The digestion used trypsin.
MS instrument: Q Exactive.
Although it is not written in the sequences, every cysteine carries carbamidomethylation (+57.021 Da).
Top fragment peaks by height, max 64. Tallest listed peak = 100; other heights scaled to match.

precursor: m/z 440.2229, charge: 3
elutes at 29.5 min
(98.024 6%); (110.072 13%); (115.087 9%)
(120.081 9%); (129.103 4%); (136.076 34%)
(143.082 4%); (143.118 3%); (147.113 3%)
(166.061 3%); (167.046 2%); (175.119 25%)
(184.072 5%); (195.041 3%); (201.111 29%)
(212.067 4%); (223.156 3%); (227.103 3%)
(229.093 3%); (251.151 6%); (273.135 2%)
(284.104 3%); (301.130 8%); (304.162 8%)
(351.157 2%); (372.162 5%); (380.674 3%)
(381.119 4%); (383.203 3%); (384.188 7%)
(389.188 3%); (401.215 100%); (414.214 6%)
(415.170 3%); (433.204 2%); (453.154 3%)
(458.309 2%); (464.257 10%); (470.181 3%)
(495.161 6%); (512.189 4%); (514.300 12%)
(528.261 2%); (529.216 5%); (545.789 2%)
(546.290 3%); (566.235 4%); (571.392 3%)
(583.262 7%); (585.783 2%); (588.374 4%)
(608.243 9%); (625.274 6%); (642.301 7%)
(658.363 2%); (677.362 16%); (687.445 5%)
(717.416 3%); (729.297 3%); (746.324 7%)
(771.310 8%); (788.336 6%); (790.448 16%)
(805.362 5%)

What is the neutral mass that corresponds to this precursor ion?
It is 1317.647 Da, since (m/z − 1.00728) × 3 gives that value.

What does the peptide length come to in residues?
10 residues long.

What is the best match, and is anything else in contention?
NNYHLYIPER (prob. 0.99)

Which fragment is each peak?
110.072  H immonium
136.076  Y immonium
175.119  y(1)
201.111  y(3)++
212.067  b(2)-NH3
223.156  HL-CO internal
227.103  PE internal
229.093  b(2)
251.151  HL internal
273.135  YH-CO internal
301.130  YH internal
304.162  y(2)
383.203  y(3)-H2O
384.188  y(3)-NH3
401.215  y(3)
414.214  YHL internal
415.170  NYH internal
464.257  y(7)++
512.189  b(4)-NH3
514.300  y(4)
528.261  NYHL internal
529.216  b(4)
545.789  y(8)++
625.274  b(5)-NH3
642.301  b(5)
677.362  y(5)
788.336  b(6)-NH3
790.448  y(6)
805.362  b(6)